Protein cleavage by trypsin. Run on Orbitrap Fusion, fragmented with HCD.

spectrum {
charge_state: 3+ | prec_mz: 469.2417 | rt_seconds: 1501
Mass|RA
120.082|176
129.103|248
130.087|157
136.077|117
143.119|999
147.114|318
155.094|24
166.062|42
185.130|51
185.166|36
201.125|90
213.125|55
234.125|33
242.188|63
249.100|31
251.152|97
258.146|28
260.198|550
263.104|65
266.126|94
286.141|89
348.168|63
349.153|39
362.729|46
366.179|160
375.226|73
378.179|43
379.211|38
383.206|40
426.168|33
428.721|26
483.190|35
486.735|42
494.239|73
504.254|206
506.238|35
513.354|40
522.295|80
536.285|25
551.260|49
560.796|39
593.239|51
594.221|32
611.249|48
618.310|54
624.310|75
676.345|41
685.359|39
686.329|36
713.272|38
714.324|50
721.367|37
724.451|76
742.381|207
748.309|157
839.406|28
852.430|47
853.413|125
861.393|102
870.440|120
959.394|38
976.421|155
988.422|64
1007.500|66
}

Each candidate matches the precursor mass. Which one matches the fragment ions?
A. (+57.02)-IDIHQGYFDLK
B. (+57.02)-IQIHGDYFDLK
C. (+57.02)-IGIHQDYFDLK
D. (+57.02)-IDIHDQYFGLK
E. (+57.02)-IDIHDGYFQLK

A, peptide (+57.02)-IDIHQGYFDLK.

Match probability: 85%
Fragment ions: [(120.082, "imm F"), (129.103, "y1-H2O"), (130.087, "y1-NH3"), (136.077, "imm Y"), (143.119, "a1"), (147.114, "y1"), (242.188, "y2-H2O"), (251.152, "int IH"), (258.146, "a2"), (260.198, "y2"), (263.104, "int FD"), (266.126, "int HQ"), (286.141, "b2"), (349.153, "int QGY"), (366.179, "int DIH"), (375.226, "y3"), (379.211, "int IHQ"), (426.168, "int YFD"), (483.190, "int GYFD"), (494.239, "int DIHQ"), (504.254, "y8²⁺"), (522.295, "y4"), (536.285, "b4"), (560.796, "y9²⁺"), (618.310, "y10²⁺"), (685.359, "y5"), (721.367, "b6"), (742.381, "y6"), (852.430, "y7-H2O"), (853.413, "y7-NH3"), (870.440, "y7"), (1007.500, "y8")]